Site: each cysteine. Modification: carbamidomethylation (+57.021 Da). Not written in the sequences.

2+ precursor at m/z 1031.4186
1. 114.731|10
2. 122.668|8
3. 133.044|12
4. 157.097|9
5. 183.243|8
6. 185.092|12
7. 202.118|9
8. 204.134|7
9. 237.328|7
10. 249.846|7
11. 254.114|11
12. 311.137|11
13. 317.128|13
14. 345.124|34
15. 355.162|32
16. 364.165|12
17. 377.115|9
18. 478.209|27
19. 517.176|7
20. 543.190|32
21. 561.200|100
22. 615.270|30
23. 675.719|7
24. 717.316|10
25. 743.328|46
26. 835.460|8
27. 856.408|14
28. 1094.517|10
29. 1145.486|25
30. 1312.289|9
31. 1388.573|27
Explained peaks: 561.200 -> b5, 743.328 -> y7, 345.124 -> b3, 543.190 -> b5-H2O, 615.270 -> y5, 1388.573 -> y12, 478.209 -> y4, 1145.486 -> y10, 856.408 -> y8, 317.128 -> a3, 364.165 -> y3, 185.092 -> b2, 133.044 -> Imm-C(cam), 377.115 -> int CTD, 157.097 -> a2, 204.134 -> y2
Peptide call: (+26.02)-TGCTDINECEIGAHNCGK 90%
Theoretical neutral mass: 2060.8350 Da
Precursor mass error: -6.0 ppm
Intensity explained: 73%
Bond coverage: 11 of 17
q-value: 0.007
Source protein: Fibrillin-1 (FBN1, P35555)
Precursor neutral mass: 2060.823 Da

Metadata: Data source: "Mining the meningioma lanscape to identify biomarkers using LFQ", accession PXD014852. Sample: Homo sapiens. Experimental condition: material: brain tumor tissue; clinical group: meningioma. Peptides were generated by digestion with trypsin. Fragmentation: HCD; instrument: Q Exactive.